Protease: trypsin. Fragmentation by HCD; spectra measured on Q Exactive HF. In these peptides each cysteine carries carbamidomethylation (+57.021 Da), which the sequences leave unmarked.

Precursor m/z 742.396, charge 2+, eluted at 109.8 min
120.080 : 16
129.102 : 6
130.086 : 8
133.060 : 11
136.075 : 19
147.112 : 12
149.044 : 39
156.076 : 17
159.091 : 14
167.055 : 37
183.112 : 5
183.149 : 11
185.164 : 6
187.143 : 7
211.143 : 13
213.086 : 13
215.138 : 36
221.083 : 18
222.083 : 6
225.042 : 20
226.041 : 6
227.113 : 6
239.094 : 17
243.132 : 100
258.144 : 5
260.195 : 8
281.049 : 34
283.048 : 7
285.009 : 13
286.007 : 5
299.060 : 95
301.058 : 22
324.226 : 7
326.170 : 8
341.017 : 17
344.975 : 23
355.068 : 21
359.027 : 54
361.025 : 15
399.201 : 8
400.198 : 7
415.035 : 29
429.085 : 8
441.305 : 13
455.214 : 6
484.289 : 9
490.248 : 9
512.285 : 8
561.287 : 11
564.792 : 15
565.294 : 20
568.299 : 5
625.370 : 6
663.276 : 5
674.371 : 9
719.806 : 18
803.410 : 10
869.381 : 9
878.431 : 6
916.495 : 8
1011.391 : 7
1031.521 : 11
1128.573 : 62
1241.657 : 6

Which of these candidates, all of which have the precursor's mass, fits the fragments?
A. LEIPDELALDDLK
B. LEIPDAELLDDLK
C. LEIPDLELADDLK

Answer: C
b and y ions matched: 11 for A, 10 for B and 13 for C.

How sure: 0.99
Fragment assignments: 243.132: b2; 1128.573: y10; 215.138: a2; 565.294: y10 2+ isotope; 564.792: y10 2+; 147.112: y1; 1031.521: y9; 561.287: y5; 803.410: y7; 674.371: y6; 490.248: y4; 130.086: y1-NH3; 326.170: int. IPD; 916.495: y8; 260.195: y2; 129.102: y1-H2O; 1241.657: y11; 455.214: int. EIPD; 568.299: b5